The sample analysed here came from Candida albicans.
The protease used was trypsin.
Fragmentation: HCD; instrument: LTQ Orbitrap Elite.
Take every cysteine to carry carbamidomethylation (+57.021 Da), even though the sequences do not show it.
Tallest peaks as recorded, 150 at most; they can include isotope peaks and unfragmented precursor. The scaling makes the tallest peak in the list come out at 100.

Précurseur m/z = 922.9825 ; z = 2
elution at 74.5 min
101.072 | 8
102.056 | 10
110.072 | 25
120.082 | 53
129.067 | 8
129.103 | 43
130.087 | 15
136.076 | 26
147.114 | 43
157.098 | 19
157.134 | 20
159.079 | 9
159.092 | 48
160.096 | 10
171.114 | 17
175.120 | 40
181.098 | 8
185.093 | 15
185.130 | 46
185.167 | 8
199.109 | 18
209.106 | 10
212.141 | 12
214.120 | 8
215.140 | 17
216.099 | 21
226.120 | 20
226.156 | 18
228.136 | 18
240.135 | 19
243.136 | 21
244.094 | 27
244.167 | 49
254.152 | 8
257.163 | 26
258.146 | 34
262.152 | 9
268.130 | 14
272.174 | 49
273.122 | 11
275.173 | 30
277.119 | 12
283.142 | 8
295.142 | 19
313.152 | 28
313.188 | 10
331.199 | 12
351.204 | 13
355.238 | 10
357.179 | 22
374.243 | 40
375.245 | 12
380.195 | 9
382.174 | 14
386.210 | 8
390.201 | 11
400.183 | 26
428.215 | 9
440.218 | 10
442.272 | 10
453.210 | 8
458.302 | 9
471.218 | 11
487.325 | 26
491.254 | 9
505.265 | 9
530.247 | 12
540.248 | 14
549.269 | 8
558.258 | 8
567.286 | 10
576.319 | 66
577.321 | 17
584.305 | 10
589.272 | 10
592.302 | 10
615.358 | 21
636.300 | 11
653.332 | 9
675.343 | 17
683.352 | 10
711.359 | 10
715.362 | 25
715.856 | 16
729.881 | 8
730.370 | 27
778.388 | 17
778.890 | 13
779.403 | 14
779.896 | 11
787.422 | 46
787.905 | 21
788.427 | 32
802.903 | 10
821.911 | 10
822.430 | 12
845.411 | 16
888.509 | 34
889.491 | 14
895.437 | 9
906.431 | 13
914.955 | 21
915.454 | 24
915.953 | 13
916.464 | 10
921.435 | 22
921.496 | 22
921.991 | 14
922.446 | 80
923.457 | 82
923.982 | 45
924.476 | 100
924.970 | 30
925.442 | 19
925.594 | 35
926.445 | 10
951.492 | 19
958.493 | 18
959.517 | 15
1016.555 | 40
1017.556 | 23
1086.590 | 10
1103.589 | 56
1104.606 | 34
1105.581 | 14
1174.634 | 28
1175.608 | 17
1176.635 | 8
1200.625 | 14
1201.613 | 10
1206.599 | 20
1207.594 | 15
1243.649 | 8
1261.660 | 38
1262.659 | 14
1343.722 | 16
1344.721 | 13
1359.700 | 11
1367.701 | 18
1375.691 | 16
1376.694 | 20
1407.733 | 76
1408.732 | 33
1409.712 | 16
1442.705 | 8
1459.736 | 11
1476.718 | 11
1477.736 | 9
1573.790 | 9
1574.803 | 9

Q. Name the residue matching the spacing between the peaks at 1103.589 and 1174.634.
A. A residue mass of 71.037, that of alanine (A), matches the observed gap of 71.045.

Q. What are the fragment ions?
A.
| m/z | ion |
|---|---|
| 101.072 | imm. Q |
| 129.103 | y1-H2O |
| 130.087 | y1-NH3 |
| 147.114 | y1 |
| 157.134 | a2 |
| 159.092 | imm. W |
| 160.096 | imm. W M+1 |
| 185.130 | b2 |
| 216.099 | int ASG |
| 244.167 | a3 |
| 254.152 | b3-H2O |
| 257.163 | y2-H2O |
| 258.146 | y2-NH3 |
| 273.122 | int NSA |
| 275.173 | y2 |
| 295.142 | int PTN-H2O |
| 313.152 | int PTN |
| 351.204 | b4-H2O |
| 357.179 | int ASPT |
| 374.243 | y3 |
| 375.245 | y3 M+1 |
| 400.183 | int SPTN |
| 487.325 | y4 |
| 558.258 | int PTNSAS |
| 567.286 | b6-NH3 |
| 584.305 | b6 |
| 653.332 | b7-H2O |
| 729.881 | y15-H2O^2+ |
| 730.370 | y15-NH3^2+ |
| 778.388 | y16-H2O^2+ |
| 778.890 | y16-H2O^2+ M+1 |
| 821.911 | y17-H2O^2+ |
| 888.509 | y8 |
| 959.517 | y9 |
| 1016.555 | y10 |
| 1017.556 | y10 M+1 |
| 1103.589 | y11 |
| 1174.634 | y12 |
| 1243.649 | y13-H2O |
| 1261.660 | y13 |
| 1262.659 | y13 M+1 |
| 1375.691 | y14 |
| 1376.694 | y14 M+1 |
| 1459.736 | y15-NH3 |
| 1573.790 | y16 |
| 1574.803 | y16 M+1 |

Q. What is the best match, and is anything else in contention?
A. LASPTNSASGATGGWIVQK
Chance of being right: 0.99

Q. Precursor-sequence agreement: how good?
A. The error is +4.1 ppm, given a calculated m/z of 922.9787.

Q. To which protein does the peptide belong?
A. Aspartokinase (HOM3, A0A1D8PMB8), residues 20 to 38.

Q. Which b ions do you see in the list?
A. b2 and b6.